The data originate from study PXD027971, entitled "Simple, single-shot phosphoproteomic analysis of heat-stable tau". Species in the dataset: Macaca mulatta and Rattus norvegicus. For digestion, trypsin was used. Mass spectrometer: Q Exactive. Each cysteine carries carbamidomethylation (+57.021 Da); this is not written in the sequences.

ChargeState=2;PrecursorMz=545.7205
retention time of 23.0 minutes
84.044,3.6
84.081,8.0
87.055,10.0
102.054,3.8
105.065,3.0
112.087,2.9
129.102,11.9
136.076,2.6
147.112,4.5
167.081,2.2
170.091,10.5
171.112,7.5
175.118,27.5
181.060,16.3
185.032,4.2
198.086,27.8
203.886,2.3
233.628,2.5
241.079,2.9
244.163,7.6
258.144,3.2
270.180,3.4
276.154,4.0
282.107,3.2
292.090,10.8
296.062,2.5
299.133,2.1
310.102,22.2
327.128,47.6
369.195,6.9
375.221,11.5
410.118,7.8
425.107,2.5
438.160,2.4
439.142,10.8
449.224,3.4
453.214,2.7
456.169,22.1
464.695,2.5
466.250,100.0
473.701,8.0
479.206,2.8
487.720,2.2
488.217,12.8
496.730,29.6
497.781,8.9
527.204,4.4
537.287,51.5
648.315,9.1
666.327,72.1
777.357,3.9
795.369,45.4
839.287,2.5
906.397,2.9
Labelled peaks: y(4) = 466.250, y(6) = 666.327, y(5) = 537.287, b(3)-98 = 327.128, y(7) = 795.369, prec-98^2+ = 496.730, b(2)-98 = 198.086, y(1) = 175.118, b(4)-98 = 456.169, y(6)-18 = 648.315, y(3) = 369.195, b(5)-98 = 527.204, y(7)-18 = 777.357, imm E = 102.054, imm E-18 = 84.044, y(4)-17 = 449.224, imm R-17 = 112.087, y(8)-17 = 906.397, y(8)-18^2+ = 453.214, y(4)^2+ = 233.628, b(2) = 296.062, b(3) = 425.107
Peptide: S(ph)QEEAPGHR - 99%
Modified residues: phosphorylation on S1 | Chemical formula: C40H64N15O19P | Theoretical neutral mass: 1089.4241 Da | Error: +2.2 ppm | Matched intensity: 69% | Bond coverage: 6 of 8 | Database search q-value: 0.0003 | Source protein: Neurosecretory protein VGF (Vgf, P20156) | Residues: 423-431 | Organism: Rattus norvegicus | Neutral mass: 1089.426 Da